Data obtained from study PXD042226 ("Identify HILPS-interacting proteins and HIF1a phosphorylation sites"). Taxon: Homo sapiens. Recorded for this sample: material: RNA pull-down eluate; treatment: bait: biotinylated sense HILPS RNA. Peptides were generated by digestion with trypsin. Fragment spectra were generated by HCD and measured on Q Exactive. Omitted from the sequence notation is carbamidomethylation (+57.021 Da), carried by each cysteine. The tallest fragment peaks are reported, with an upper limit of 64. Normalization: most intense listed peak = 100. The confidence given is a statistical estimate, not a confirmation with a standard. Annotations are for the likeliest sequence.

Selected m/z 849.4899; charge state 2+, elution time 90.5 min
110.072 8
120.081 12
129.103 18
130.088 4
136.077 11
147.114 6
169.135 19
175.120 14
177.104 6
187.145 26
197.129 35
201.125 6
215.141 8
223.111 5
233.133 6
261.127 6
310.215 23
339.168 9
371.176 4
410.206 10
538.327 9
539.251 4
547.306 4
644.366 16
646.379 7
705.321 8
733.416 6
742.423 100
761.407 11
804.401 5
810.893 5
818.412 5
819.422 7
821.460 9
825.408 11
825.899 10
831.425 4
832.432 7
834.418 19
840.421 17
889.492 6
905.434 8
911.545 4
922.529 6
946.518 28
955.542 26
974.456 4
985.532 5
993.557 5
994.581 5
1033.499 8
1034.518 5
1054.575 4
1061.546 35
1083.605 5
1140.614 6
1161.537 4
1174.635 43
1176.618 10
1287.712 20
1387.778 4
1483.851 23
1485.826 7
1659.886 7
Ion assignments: y1 +R (175.120); y5 (547.306); y6 +V (646.379); y7 +D (761.407); y8 +K (889.492); y9 +G (946.518); y10 +D (1061.546); y11 +L (1174.635); y12 +I (1287.712); y12^2 (644.366); y14 +PV (1483.851); y14^2 (742.423); b2 +TI (215.141); y14-18^2 (733.416); b2-18 (197.129); a2 (187.145); internal IPV (310.215); internal PVILD (538.327)
Potential peptides:
1. TIPVILDGKDVVAMAR (confidence 99%)
Modifications: none | Elemental formula: C75H132N20O22S | Monoisotopic mass: 1696.9546 Da | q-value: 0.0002 | Source protein: ATP-dependent RNA helicase DDX54 (DDX54, Q8TDD1) | Location: 126-141 | Order taken from the database: T1-I2, P3-V4, V12-A15